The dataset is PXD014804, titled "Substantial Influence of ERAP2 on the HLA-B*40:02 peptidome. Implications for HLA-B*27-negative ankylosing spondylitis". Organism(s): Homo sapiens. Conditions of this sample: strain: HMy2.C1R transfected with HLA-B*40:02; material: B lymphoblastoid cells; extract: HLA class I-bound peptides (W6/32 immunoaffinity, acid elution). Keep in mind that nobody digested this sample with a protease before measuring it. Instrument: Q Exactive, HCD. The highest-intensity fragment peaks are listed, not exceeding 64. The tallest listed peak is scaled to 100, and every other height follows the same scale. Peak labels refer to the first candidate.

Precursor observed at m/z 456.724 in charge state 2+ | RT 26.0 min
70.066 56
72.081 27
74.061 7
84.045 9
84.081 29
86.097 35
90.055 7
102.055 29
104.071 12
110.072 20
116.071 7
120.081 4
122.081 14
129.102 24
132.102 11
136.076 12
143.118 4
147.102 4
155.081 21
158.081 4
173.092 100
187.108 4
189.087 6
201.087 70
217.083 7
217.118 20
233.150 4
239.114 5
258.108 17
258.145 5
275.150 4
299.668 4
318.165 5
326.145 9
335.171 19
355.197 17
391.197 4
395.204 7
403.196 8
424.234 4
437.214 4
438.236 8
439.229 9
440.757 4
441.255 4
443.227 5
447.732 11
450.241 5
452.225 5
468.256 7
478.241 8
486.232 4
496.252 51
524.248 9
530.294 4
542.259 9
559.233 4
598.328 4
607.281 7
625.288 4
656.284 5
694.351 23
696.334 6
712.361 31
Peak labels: a2 173.092, b2 201.087, immonium P 70.066, immonium L/I 86.097, y7 712.361, y1-H2O 102.055, y7-H2O 694.351, immonium H 110.072, y2 217.118, b3 258.108, int SHT 326.145, immonium E-H2O 84.045, y5-H2O 524.248, int LSHT 439.229, y5 542.259, immonium T 74.061, int GLSH 395.204, b7 696.334, int HT 239.114, int GLS 258.145, y3 318.165, y4-H2O 437.214
Best match: AEGLSHTPT
Reliability: 98%
Also possible: n/a
Modifications: none
Chemical formula: C38H61N11O15
Intensity explained: 55%
Source protein: E3 ubiquitin-protein ligase pellino homolog 1 (PELI1, Q96FA3)
Protein positions: 256-264
Protein's organism: Homo sapiens
Order taken from the database: A1-E2, S5-H6, P8-T9